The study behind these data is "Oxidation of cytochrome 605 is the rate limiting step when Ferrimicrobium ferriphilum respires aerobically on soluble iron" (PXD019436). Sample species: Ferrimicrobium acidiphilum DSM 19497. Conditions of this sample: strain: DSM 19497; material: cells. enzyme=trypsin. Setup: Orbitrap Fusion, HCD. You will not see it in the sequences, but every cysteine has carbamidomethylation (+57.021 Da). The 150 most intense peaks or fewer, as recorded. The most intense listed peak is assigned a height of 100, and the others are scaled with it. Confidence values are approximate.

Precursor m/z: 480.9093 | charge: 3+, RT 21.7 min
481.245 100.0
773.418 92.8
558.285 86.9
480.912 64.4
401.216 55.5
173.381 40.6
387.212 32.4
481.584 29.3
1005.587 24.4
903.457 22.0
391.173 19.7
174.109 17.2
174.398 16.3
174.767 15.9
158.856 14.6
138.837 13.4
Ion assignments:
401.22  y3
903.46  b7
480.91  p³⁺
481.25  p³⁺ iso1
Best hit: RYHFELGHPER
How sure: weak
Also possible: n/a